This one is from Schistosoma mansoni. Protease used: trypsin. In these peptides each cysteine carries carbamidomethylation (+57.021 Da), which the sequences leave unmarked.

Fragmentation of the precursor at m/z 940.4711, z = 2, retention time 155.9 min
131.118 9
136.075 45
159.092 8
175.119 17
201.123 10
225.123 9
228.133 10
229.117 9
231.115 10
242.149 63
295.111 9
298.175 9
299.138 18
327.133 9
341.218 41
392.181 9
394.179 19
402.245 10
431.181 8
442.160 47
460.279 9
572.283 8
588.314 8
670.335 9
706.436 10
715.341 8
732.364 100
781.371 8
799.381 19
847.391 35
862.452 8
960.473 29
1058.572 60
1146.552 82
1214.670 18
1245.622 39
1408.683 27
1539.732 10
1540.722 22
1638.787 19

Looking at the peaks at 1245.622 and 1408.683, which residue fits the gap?
gap=163.061; residue=tyrosine (Y); residue mass=163.063

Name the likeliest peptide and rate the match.
1. IQVMYVWIDGSGENLR (prob. 0.99)

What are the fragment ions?
136.075 = Y immonium | 159.092 = W immonium | 175.119 = y1 | 201.123 = internal-ID-CO | 225.123 = b2-NH3 | 228.133 = internal-QV | 229.117 = internal-ID | 231.115 = internal-VM | 242.149 = b2 | 295.111 = internal-MY | 341.218 = b3 | 394.179 = internal-VMY | 402.245 = y3 | 588.314 = y5 | 715.341 = y7-NH3 | 732.364 = y7 | 847.391 = y8 | 960.473 = y9 | 1146.552 = y10 | 1245.622 = y11 | 1408.683 = y12 | 1539.732 = y13 | 1638.787 = y14

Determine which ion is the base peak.
m/z 732.364 is labelled y7, which refers to the last 7 residues (GSGENLR), charge 1+.

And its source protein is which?
Glutamine synthetase (G4V9E4), residues 28 to 43.

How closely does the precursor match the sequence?
Expected m/z 940.4722; deviation -1.2 ppm.

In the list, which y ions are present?
y1, y3, y5, y7, y8, y9, y10, y11, y12, y13 and y14.